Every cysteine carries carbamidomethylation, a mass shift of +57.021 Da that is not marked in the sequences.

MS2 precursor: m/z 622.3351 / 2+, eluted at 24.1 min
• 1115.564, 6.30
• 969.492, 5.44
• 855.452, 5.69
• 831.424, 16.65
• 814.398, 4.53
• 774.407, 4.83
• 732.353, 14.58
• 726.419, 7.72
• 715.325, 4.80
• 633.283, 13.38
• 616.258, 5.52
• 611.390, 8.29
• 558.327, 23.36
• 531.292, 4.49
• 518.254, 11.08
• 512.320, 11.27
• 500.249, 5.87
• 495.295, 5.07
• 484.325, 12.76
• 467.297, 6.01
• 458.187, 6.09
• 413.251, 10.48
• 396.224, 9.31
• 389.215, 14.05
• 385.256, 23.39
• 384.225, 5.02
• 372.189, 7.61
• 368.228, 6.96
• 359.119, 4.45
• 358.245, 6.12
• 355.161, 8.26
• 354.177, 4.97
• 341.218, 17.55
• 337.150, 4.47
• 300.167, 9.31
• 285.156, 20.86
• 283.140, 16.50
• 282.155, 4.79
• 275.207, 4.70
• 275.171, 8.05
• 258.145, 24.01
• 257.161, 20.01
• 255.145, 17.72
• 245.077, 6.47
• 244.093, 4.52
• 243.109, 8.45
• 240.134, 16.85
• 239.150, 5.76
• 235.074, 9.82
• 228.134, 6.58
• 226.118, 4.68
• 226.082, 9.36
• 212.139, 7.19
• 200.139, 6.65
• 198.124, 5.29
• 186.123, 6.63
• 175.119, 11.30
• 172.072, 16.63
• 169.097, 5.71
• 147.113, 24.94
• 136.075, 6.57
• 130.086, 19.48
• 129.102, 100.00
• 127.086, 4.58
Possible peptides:
1. KGNIVVDENQK (prob. 99%)
Modified residues: none | Error: -0.9 ppm | Bonds covered: 10 of 10 | From protein: Glutamate synthase (NADPH), homotetrameric (gltA, Q73QN6) | Position in protein: 453-463 | Measured neutral mass: 1242.656 Da
Peak assignments: [(147.113, "y1 +K"), (275.171, "y2 +Q"), (389.215, "y3 +N"), (518.254, "y4 +E"), (633.283, "y5 +D"), (732.353, "y6 +V"), (831.424, "y7 +V"), (1115.564, "y10 +GNI"), (186.123, "b2 +KG"), (300.167, "b3 +N"), (413.251, "b4 +I"), (512.320, "b5 +V"), (611.390, "b6 +V"), (726.419, "b7 +D"), (855.452, "b8 +E"), (969.492, "b9 +N"), (129.102, "y1-H2O"), (130.086, "y1-NH3"), (257.161, "y2-H2O"), (258.145, "y2-NH3"), (372.189, "y3-NH3"), (500.249, "y4-H2O"), (616.258, "y5-NH3"), (715.325, "y6-NH3"), (814.398, "y7-NH3"), (169.097, "b2-NH3"), (282.155, "b3-H2O"), (283.140, "b3-NH3"), (396.224, "b4-NH3"), (495.295, "b5-NH3"), (385.256, "a4"), (484.325, "a5"), (285.156, "internal-GNI"), (359.119, "internal-DEN"), (384.225, "internal-GNIV"), (458.187, "internal-VDEN")]

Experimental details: The sample under study is from Treponema denticola ATCC 35405. Experimental condition: strain: ATCC 35405. For digestion, trypsin was used. Instrument of acquisition: Q Exactive.